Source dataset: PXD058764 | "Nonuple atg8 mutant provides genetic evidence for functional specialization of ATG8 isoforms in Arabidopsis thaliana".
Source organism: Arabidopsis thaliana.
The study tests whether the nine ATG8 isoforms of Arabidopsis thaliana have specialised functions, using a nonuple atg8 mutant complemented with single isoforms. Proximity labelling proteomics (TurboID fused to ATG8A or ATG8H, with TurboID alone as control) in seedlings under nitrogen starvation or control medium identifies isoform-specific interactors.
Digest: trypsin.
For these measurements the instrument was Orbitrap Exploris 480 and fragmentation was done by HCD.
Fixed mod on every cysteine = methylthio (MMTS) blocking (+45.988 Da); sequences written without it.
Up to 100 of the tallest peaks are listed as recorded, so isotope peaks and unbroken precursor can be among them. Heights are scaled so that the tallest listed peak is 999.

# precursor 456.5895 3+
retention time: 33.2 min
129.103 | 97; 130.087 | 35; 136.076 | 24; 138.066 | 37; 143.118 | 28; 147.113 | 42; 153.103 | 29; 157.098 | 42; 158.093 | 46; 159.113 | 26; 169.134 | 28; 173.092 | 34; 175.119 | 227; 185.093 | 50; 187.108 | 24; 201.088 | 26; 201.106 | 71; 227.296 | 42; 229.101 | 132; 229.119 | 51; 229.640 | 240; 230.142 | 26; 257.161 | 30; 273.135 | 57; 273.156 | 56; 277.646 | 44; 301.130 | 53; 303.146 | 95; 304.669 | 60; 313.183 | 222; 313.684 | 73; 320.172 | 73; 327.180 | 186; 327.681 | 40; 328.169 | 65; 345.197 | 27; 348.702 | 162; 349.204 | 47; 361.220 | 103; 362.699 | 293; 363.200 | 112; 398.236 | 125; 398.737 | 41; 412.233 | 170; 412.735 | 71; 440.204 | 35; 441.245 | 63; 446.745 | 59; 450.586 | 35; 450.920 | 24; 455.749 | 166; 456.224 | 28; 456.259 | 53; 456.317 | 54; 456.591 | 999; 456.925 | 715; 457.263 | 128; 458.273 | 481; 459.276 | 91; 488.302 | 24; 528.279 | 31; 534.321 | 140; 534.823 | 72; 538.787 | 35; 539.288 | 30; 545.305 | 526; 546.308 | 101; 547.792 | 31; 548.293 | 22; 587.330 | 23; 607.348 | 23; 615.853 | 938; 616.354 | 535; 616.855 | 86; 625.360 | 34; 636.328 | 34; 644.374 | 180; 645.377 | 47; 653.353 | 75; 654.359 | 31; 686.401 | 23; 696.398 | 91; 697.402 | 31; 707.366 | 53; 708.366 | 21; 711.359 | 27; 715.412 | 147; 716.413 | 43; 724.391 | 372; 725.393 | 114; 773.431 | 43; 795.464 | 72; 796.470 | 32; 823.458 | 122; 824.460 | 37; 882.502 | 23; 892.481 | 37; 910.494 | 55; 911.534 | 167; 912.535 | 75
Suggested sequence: HYRPVAVSPSVR
How sure: high, 99%
PTMs: none
Monoisotopic mass: 1366.7470 Da
Matched intensity: 82%
Bonds covered: 11 of 11
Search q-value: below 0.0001
Order not fixed by the main ion series: none
Identified fragments:
136.076: immonium Y
157.098: internal-SP-CO
158.093: y1-NH3
159.113: internal-VS-CO
175.119: y1
185.093: internal-SP
187.108: internal-VS
229.119: b3 2+
229.640: y4 2+
230.142: y4 2+ M+1
257.161: y2-NH3
273.135: a2
273.156: y5 2+
277.646: b4 2+
301.130: b2
320.172: internal-YR
327.180: b5 2+
327.681: b5 2+ M+1
361.220: y3
362.699: b6 2+
363.200: b6 2+ M+1
412.233: b7 2+
412.735: b7 2+ M+1
440.204: b3-NH3
441.245: y4-NH3
446.745: b8-H2O 2+
450.586: parent-H2O 3+
450.920: parent-H2O 3+ M+1
456.591: parent 3+
456.925: parent 3+ M+1
457.263: parent 3+ M+2
458.273: y4
459.276: y4 M+1
528.279: y5-NH3
534.321: y10 2+
534.823: y10 2+ M+1
538.787: b10-H2O 2+
539.288: b10-H2O 2+ M+1
545.305: y5
546.308: y5 M+1
547.792: b10 2+
548.293: b10 2+ M+1
615.853: y11 2+
616.354: y11 2+ M+1
616.855: y11 2+ M+2
625.360: a5
636.328: b5-NH3
644.374: y6
645.377: y6 M+1
653.353: b5
654.359: b5 M+1
696.398: a6
697.402: a6 M+1
707.366: b6-NH3
708.366: b6-NH3 M+1
715.412: y7
716.413: y7 M+1
724.391: b6
725.393: b6 M+1
795.464: a7
796.470: a7 M+1
823.458: b7
824.460: b7 M+1
882.502: a8
892.481: b8-H2O
910.494: b8
911.534: y9
912.535: y9 M+1